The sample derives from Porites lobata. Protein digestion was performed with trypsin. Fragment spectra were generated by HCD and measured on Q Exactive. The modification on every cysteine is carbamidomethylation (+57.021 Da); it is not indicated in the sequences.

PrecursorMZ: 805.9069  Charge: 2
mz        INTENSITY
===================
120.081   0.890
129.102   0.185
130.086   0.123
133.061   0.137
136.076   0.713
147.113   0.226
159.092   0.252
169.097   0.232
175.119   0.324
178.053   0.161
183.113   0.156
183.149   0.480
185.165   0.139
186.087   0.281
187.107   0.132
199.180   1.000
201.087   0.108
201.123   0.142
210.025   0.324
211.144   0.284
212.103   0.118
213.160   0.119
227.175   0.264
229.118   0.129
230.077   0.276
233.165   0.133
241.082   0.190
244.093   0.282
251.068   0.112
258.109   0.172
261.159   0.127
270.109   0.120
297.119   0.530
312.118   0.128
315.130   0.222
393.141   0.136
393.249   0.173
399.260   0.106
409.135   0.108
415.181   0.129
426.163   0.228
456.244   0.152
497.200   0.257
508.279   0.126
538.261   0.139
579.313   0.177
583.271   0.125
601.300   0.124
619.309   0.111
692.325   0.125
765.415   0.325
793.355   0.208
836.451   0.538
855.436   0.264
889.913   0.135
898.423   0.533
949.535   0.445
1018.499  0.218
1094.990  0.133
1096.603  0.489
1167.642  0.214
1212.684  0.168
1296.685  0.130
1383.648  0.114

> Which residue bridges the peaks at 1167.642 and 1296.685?
A residue mass of 129.043, that of glutamate (E), matches the observed gap of 129.043.

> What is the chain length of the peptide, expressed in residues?
Residue count: 15.

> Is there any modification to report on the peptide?
No, none.

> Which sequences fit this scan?
EGQEAFLASVADFVK
Chance of being right: 99%
Other possibilities: none

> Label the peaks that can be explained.
120.081  Imm-F
129.102  y1-18
130.086  y1-17
147.113  y1
297.119  b3-18
315.130  b3
393.249  y3
426.163  b4-18
497.200  b5-18
508.279  y4
579.313  y5
765.415  y7
836.451  y8
949.535  y9
1096.603  y10
1167.642  y11
1296.685  y12
Probable co-eluting peptide: LIDNYPLSDGGNHYGFITFDR, charge 3, m/z 805.39; its peaks: y1 175.119, b2 227.175, b4 456.244, y4 538.261, b5 619.309, y7 855.436, y8 1018.499, y12 1383.648